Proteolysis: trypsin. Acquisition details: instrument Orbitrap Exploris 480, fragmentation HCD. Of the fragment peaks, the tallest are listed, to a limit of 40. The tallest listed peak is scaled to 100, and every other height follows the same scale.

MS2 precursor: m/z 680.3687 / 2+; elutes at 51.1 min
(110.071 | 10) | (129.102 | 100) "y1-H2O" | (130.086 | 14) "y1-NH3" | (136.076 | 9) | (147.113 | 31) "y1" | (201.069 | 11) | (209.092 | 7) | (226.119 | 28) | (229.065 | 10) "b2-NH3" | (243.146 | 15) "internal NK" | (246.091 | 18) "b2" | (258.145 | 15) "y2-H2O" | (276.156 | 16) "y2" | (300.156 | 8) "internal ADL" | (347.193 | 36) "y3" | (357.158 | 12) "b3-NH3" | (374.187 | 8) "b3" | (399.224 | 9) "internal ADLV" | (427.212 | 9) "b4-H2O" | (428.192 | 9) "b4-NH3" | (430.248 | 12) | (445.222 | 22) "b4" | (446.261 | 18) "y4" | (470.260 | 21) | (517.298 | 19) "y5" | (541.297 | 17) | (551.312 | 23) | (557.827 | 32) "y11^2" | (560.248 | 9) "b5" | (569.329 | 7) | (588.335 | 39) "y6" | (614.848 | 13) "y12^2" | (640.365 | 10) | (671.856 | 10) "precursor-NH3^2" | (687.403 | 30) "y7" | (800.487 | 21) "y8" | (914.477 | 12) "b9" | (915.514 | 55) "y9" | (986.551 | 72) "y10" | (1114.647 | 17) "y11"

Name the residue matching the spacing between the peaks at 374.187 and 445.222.
The residue mass of alanine (A) is 71.037, which matches the gap of 71.035.

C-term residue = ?
Lysine (K)

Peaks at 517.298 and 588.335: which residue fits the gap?
The residue mass of alanine (A) is 71.037, which matches the gap of 71.037.

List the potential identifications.
1. MNKADLVAAVAEK [99%]

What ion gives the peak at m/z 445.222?
Ion: b4. m/z: 445.222. Corresponds to the first 4 residues (MNKA), charge 1+.

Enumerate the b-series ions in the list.
b2, b3, b4, b5 and b9.

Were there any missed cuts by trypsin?
The count is 1, after K3.